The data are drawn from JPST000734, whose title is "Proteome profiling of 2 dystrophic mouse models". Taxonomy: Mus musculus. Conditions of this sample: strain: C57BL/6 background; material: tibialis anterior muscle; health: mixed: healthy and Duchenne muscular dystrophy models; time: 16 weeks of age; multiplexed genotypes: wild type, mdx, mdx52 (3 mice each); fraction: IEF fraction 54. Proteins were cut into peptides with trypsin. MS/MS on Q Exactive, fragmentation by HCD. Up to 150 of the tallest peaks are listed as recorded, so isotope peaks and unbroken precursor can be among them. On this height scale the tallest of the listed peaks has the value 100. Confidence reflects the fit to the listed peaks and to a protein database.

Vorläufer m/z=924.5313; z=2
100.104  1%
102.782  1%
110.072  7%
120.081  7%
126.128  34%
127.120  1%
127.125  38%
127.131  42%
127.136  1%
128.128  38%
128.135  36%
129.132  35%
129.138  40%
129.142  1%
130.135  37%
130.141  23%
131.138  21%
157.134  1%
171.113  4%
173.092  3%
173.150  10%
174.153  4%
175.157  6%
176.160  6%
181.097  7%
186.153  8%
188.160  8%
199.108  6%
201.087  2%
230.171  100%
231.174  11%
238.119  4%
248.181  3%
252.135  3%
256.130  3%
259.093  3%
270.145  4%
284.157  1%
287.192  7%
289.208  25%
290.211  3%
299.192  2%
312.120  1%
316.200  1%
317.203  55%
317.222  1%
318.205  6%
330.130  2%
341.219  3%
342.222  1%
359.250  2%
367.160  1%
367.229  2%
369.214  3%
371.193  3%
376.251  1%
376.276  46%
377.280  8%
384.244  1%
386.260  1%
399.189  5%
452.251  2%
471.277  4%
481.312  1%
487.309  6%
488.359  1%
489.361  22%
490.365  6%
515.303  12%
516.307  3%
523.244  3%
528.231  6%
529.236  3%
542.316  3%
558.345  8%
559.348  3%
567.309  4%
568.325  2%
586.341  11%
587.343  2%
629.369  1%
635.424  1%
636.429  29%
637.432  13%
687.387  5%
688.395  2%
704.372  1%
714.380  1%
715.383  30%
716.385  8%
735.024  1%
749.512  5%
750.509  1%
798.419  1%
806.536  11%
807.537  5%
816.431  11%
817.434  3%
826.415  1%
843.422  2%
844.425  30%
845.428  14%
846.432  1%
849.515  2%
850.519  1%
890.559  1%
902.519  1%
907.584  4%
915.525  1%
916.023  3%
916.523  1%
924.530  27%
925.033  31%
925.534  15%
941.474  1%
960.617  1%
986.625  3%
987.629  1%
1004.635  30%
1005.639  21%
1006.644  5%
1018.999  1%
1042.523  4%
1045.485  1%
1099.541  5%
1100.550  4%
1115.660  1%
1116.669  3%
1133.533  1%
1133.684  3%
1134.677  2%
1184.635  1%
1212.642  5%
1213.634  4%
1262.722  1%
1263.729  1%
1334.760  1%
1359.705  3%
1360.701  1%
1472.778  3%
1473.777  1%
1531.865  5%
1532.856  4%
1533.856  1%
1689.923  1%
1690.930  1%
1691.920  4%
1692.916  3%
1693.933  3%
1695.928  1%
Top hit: (+229.16)-SPTAEEPTGIFLK(+229.16) 99%
Mods: a TMT 6/10/11-plex tag on the N-terminus and a TMT 6/10/11-plex tag on K13 | Calculated mass: 1847.0446 Da | Matched intensity: 89% | Backbone bonds with an ion: 11 of 12 | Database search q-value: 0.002 | Protein: Myosin-binding protein C, fast-type (Mybpc2, Q5XKE0) | Protein's organism: Mus musculus | Residues whose order the peaks leave open: P2-T3
Peak labels: 120.081 F immonium, 126.128 reporter ion, 127.120 reporter ion, 127.125 reporter ion, 127.131 reporter ion, 127.136 reporter ion, 128.128 reporter ion, 128.135 reporter ion, 129.132 reporter ion, 129.138 reporter ion, 129.142 reporter ion, 130.135 reporter ion, 130.141 reporter ion, 131.138 reporter ion, 171.113 int(GI), 173.092 int(TA), 181.097 int(PT-H2O), 199.108 int(PT), 201.087 int(AE), 230.171 tag ion, 231.174 tag ion 13C, 238.119 int(PTG-H2O), 252.135 int(PTA-H2O), 256.130 int(PTG), 259.093 int(EE), 270.145 int(PTA), 289.208 a1, 290.211 a1 13C, 312.120 int(AEE-H2O), 317.203 b1, 318.205 b1 13C, 330.130 int(AEE), 359.250 y1-NH3, 369.214 int(PTGI), 376.276 y1, 377.280 y1 13C, 386.260 a2, 399.189 int(PTAE), 487.309 a3, 489.361 y2, 490.365 y2 13C, 515.303 b3, 516.307 b3 13C, 528.231 int(PTAEE), 529.236 int(PTAEE) 13C, 558.345 a4, 559.348 a4 13C, 568.325 b4-H2O, 586.341 b4, 587.343 b4 13C, 629.369 int(PTGIFL), 636.429 y3, 637.432 y3 13C, 687.387 a5, 688.395 a5 13C, 715.383 b5, 716.385 b5 13C, 749.512 y4, 750.509 y4 13C, 806.536 y5, 807.537 y5 13C, 816.431 a6, 817.434 a6 13C, 826.415 b6-H2O, 844.425 b6, 845.428 b6 13C, 846.432 b6 13C2, 890.559 y6-NH3, 907.584 y6, 915.525 prec-H2O 2+, 916.023 prec-NH3 2+, 916.523 prec-NH3 2+ 13C, 924.530 prec 2+, 925.033 prec 2+ 13C, 925.534 prec 2+ 13C2, 941.474 b7, 986.625 y7-H2O, 987.629 y7-H2O 13C, 1004.635 y7, 1005.639 y7 13C, 1006.644 y7 13C2, 1042.523 b8, 1099.541 b9, 1100.550 b9 13C, 1115.660 y8-H2O, 1133.684 y8, 1134.677 y8 13C, 1184.635 a10, 1212.642 b10, 1262.722 y9, 1263.729 y9 13C, 1359.705 b11, 1360.701 b11 13C, 1472.778 b12, 1473.777 b12 13C, 1531.865 y12, 1532.856 y12 13C, 1533.856 y12 13C2